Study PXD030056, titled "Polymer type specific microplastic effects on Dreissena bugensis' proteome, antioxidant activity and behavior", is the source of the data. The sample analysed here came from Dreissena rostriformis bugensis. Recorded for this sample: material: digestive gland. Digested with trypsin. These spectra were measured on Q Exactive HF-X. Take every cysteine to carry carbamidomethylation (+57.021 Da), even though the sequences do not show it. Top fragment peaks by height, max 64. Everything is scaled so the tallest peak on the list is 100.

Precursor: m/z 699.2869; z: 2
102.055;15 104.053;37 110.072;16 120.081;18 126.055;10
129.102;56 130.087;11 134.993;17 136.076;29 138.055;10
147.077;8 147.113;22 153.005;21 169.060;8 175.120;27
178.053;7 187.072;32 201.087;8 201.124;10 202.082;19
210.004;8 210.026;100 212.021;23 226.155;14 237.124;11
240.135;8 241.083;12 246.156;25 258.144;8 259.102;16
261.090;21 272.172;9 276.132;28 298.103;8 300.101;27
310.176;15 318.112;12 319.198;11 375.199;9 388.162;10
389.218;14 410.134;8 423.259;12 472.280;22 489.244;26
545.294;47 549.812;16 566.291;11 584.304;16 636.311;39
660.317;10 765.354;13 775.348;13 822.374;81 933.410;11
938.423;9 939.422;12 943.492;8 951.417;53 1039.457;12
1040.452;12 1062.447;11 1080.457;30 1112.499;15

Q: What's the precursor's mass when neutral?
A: The calculation (m/z − 1.00728) × 2 returns 1396.559 Da.

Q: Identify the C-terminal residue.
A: Arginine [R].

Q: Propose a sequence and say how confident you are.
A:
- EGMEEGEFNEAR (0.99)

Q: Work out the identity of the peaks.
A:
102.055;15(a1) 104.053;37(immonium M) 110.072;16(none) 120.081;18(immonium F) 126.055;10(none)
129.102;56(none) 130.087;11(none) 134.993;17(none) 136.076;29(none) 138.055;10(none)
147.077;8(none) 147.113;22(none) 153.005;21(none) 169.060;8(b2-H2O) 175.120;27(y1)
178.053;7(none) 187.072;32(b2) 201.087;8(none) 201.124;10(none) 202.082;19(none)
210.004;8(none) 210.026;100(none) 212.021;23(none) 226.155;14(none) 237.124;11(none)
240.135;8(none) 241.083;12(none) 246.156;25(y2) 258.144;8(none) 259.102;16(none)
261.090;21(none) 272.172;9(none) 276.132;28(none) 298.103;8(none) 300.101;27(b3-H2O)
310.176;15(none) 318.112;12(b3) 319.198;11(none) 375.199;9(y3) 388.162;10(none)
389.218;14(none) 410.134;8(none) 423.259;12(none) 472.280;22(none) 489.244;26(y4)
545.294;47(none) 549.812;16(none) 566.291;11(none) 584.304;16(none) 636.311;39(y5)
660.317;10(none) 765.354;13(y6) 775.348;13(none) 822.374;81(y7) 933.410;11(y8-H2O)
938.423;9(none) 939.422;12(none) 943.492;8(none) 951.417;53(y8) 1039.457;12(none)
1040.452;12(none) 1062.447;11(y9-H2O) 1080.457;30(y9) 1112.499;15(none)

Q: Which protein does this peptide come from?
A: Tubulin alpha chain (DPMN_057971, A0A9D4HCW2, Dreissena polymorpha), residues 412 to 423 (other genes whose proteins hold it: 1).

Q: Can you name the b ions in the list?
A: b2 and b3.